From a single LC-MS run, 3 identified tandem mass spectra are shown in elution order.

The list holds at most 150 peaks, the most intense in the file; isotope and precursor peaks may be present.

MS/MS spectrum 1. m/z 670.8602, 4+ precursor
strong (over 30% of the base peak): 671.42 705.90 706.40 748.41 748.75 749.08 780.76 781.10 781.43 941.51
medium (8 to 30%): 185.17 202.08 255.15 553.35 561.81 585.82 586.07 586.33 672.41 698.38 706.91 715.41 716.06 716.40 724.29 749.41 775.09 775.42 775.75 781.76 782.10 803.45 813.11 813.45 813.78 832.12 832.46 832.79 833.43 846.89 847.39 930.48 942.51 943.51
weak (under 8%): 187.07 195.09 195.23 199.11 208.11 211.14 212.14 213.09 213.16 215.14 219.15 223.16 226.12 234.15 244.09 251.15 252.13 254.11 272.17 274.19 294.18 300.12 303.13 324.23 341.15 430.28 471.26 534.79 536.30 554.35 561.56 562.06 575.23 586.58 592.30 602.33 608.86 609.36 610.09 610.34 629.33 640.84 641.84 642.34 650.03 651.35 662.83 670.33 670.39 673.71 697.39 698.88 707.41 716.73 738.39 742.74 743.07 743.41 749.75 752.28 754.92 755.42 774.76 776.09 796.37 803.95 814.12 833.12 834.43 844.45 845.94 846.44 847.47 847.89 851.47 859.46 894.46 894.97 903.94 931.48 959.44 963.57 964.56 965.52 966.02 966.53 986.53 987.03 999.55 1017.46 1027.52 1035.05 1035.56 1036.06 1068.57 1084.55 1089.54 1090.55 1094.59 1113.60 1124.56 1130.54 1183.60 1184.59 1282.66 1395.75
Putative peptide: DAGPPPGAAPRPADGHPRPLAEPLAPR (confidence 0.90)
Mods: none
Peak labels: b2 187.07 | int. AGP 226.12 | b3 244.09 | int. GPP 252.13 | y2-NH3 255.15 | y2 272.17 | b4 341.15 | y5 553.35 | y5 13C 554.35 | y11(2+) 608.86 | y11(2+) 13C 609.36 | y24(4+) 610.09 | y24(4+) 13C 610.34 | y13-NH3(2+) 697.39 | y13(2+) 705.90 | y13(2+) 13C 706.40 | y13(2+) 13C2 706.91 | y13(2+) 13C3 707.41 | y21(3+) 716.06 | y21(3+) 13C 716.40 | y21(3+) 13C2 716.73 | y22(3+) 748.41 | y22(3+) 13C 748.75 | y22(3+) 13C2 749.08 | y22(3+) 13C3 749.41 | y23(3+) 780.76 | y23(3+) 13C 781.10 | y23(3+) 13C2 781.43 | y23(3+) 13C3 781.76 | y24(3+) 813.11 | y24(3+) 13C 813.45 | y24(3+) 13C2 813.78 | y24(3+) 13C3 814.12 | y25(3+) 832.12 | y25(3+) 13C 832.46 | y25(3+) 13C2 832.79 | y25(3+) 13C3 833.12 | y9 963.57 | y9 13C 964.56 | y18-NH3(2+) 965.52 | y18-NH3(2+) 13C 966.02 | y18-NH3(2+) 13C2 966.53 | b12 1084.55 | y22-NH3(2+) 1113.60

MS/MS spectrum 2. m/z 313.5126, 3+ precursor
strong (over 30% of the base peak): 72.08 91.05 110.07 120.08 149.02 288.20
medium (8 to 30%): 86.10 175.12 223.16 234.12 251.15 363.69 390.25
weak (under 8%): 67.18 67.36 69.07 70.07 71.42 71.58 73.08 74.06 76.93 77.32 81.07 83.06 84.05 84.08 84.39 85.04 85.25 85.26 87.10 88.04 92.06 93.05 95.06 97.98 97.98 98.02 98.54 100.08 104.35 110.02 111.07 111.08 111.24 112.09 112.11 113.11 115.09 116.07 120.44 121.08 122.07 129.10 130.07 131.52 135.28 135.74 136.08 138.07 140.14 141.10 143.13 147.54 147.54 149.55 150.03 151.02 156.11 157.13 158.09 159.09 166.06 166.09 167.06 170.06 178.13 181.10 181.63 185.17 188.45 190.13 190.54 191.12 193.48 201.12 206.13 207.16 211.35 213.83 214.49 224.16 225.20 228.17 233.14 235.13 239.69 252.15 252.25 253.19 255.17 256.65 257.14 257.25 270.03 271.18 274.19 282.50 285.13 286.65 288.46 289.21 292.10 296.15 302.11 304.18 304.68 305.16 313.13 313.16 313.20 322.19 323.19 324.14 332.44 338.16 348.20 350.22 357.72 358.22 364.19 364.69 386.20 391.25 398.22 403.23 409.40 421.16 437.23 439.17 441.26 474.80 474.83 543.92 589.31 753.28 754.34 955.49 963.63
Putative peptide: VLHWDLR (confidence 0.99)
Mods: none
Peak labels: immonium V 72.08 | immonium V 13C 73.08 | immonium L/I 86.10 | immonium L/I 13C 87.10 | immonium D 88.04 | immonium H 110.07 | immonium H 13C 111.08 | immonium R-NH3 112.09 | y1-NH3 158.09 | immonium W 159.09 | y1 175.12 | a2 185.17 | int. LH-CO 223.16 | int. LH-CO 13C 224.16 | int. LH 251.15 | int. LH 13C 252.15 | y2-NH3 271.18 | y4-NH3(2+) 286.65 | y2 288.20 | y2 13C 289.21 | int. HW-CO 296.15 | int. WD 302.11 | int. HW 324.14 | b3 350.22 | y5(2+) 363.69 | y5(2+) 13C 364.19 | y5(2+) 13C2 364.69 | y3-NH3 386.20 | y3 403.23 | int. LHW 437.23 | int. HWD 439.17 | y4 589.31

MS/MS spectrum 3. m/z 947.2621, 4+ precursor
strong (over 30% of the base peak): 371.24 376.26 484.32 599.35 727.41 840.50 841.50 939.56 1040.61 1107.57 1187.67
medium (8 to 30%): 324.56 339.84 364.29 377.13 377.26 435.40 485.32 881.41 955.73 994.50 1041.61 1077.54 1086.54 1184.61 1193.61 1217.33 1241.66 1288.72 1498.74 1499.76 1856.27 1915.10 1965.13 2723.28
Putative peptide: TEVSNNHVLIYLDKVTNETLTLTFTVLQDIPVR (confidence 0.90)
Mods: none
Peak labels: y3 371.24 | y4 484.32 | y4 13C 485.32 | y5 599.35 | y6 727.41 | y7 840.50 | y7 13C 841.50 | b8 881.41 | y8 939.56 | b9 994.50 | y9 1040.61 | y9 13C 1041.61 | b19-NH3(2+) 1077.54 | b10 1107.57 | b21-NH3(2+) 1184.61 | y10 1187.67 | y11 1288.72 | b13 1498.74

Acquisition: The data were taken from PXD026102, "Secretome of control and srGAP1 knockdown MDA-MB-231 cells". Source species: Homo sapiens. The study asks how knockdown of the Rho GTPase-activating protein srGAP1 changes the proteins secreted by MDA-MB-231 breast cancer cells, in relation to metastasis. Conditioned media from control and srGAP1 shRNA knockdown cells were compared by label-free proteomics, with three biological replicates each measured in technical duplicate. Conditions of this sample: strain: MDA-MB-231; material: conditioned medium (secretome); health: breast cancer; time: 48 h conditioning. Proteins were proteolysed with trypsin. Measured on Q Exactive HF.